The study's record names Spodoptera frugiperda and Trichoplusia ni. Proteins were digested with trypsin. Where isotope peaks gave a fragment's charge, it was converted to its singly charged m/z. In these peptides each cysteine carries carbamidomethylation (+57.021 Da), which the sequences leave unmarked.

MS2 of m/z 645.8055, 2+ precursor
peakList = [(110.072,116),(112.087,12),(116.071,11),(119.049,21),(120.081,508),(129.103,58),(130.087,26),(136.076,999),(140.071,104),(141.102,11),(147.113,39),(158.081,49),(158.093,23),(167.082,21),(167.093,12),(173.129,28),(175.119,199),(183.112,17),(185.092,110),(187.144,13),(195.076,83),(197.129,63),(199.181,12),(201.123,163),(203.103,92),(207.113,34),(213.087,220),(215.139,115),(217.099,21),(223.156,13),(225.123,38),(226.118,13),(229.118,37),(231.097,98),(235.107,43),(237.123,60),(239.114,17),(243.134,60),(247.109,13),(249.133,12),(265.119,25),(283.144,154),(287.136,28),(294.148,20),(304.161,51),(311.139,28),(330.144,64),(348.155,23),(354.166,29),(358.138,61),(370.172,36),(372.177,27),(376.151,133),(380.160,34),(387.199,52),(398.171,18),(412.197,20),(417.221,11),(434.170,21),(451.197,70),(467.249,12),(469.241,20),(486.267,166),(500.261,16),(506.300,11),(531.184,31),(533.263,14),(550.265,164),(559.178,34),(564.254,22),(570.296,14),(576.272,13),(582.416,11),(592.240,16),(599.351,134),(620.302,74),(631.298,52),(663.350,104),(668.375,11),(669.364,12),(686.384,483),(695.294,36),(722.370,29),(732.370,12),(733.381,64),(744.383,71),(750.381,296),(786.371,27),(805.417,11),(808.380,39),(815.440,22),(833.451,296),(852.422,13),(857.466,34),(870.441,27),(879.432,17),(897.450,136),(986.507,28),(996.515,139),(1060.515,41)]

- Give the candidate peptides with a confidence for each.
  ETYFSIVM[+15.9949]ER, 99%

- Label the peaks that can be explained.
  * 175.119 = y1
* 304.161 = y2
* 451.197 = y3
* 550.265 = y4
* 663.350 = y5
* 750.381 = y6
* 897.450 = y7
* 1060.515 = y8
* 231.097 = b2
* 158.093 = y1-NH3
* 287.136 = y2-NH3
* 387.199 = y3-CH4SO
* 434.170 = y3-NH3
* 486.267 = y4-CH4SO
* 599.351 = y5-CH4SO
* 686.384 = y6-CH4SO
* 732.370 = y6-H2O
* 833.451 = y7-CH4SO
* 879.432 = y7-H2O
* 996.515 = y8-CH4SO
* 213.087 = b2-H2O
* 376.151 = b3-H2O
* 203.103 = a2
* 173.129 = internal SI-CO
* 183.112 = internal SI-H2O
* 201.123 = internal SI
* 207.113 = internal FS-CO
* 217.099 = internal FS-H2O
* 235.107 = internal FS
* 237.123 = internal TY-CO
* 247.109 = internal VM[+15.9949]
* 265.119 = internal TY
* 283.144 = internal YF-CO
* 311.139 = internal YF
* 380.160 = internal YFS-H2O
* 398.171 = internal YFS
* 112.087 = Imm-R-NH3
* 120.081 = Imm-F
* 136.076 = Imm-Y